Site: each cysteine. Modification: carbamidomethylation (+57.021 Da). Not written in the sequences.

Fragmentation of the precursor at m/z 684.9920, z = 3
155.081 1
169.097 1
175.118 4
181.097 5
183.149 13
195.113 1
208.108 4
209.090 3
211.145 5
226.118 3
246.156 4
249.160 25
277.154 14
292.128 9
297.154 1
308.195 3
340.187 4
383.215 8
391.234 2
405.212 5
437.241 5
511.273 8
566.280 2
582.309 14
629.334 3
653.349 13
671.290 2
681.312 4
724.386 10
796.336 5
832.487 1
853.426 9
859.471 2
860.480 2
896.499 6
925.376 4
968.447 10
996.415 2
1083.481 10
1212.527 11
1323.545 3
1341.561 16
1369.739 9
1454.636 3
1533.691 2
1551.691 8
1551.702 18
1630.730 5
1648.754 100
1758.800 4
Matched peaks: y1 (175.118) | internal-PI-CO (183.149) | internal-PP (195.113) | internal-PI (211.145) | internal-QP (226.118) | y2 (246.156) | a2 (249.160) | b2 (277.154) | internal-YQ (292.128) | internal-PPI (308.195) | internal-PIE (340.187) | y3 (383.215) | b3 (405.212) | internal-PPIE (437.241) | y4 (511.273) | internal-PPIEE (566.280) | y5 (582.309) | y6 (653.349) | y12^2 (671.290) | internal-PPIEED (681.312) | y7 (724.386) | y8 (853.426) | y9 (968.447) | y10 (1083.481) | y11 (1212.527) | y12-H2O (1323.545) | y12 (1341.561) | y13 (1454.636) | y14-H2O (1533.691) | y14 (1551.702) | y15-H2O (1630.730) | y15 (1648.754) | y16-H2O (1758.800)
Interpretation: IYQPPIEEDDEAAAQHAR
Posterior probability: 0.99
Competing matches: nothing close
PTMs: none; Elemental formula: C88H133N25O32; Calculated mass: 2051.9548 Da; Mass error: -0.3 ppm; Intensity explained: 85%; Bond coverage: 16 of 17; Order not fixed by the main ion series: I1-Y2

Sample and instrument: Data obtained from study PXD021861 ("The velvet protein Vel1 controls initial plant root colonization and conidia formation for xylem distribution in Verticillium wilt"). The sample was taken from Verticillium dahliae JR2. Sample conditions: strain: JR2; material: mycelium; medium: potato dextrose medium; time: 72 h growth; extract: GFP-Trap affinity pull-down. Digestion enzyme: trypsin. Run on Q Exactive HF. Fragments with a clear isotope pattern were recalculated as singly charged ions.